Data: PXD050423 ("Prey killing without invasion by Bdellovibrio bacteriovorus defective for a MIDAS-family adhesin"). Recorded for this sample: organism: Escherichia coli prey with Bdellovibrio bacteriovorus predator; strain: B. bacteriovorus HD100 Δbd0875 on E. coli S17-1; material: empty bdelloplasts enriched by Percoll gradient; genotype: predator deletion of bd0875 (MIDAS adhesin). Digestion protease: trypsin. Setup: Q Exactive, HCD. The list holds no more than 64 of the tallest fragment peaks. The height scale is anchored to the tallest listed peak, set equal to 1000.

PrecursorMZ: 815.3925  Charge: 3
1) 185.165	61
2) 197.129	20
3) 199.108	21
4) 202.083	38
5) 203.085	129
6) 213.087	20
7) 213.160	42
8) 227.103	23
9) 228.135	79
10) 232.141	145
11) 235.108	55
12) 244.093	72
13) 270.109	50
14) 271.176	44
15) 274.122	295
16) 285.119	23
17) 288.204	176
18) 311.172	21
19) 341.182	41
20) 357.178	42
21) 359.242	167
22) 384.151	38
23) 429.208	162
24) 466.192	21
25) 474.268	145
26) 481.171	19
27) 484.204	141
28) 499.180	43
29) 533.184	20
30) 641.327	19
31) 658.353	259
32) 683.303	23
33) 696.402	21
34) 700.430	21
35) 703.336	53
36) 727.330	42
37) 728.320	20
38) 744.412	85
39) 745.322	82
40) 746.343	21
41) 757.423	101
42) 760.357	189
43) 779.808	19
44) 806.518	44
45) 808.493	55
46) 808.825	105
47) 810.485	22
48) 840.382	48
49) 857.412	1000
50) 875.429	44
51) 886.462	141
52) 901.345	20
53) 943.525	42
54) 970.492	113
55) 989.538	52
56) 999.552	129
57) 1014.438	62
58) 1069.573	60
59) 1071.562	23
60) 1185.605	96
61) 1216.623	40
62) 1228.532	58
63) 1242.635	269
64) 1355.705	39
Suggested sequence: IVDTNSDPDGVDFVIPGNDDAIR [confident, 99%]
Precursor mass error: +2.2 ppm
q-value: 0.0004
Specificity: one end was not made by the enzyme
Residues whose order the peaks leave open: I1-V2, D3-G10, V11-D12, N18-D19, I22-R23
Assigned peaks: 185.17 a2, 202.08 internal NS, 213.09 internal DP, 213.16 b2, 270.11 internal PDG, 271.18 y2-NH3, 288.20 y2, 359.24 y3, 384.15 internal PGND, 429.21 y8^2+, 474.27 y4, 484.20 internal PDGVD, 499.18 internal PGNDD, 703.34 y6, 727.33 b7-H2O, 760.36 y7, 840.38 y8-NH3, 857.41 y8, 970.49 y9, 1014.44 b10, 1069.57 y10, 1216.62 y11, 1228.53 b12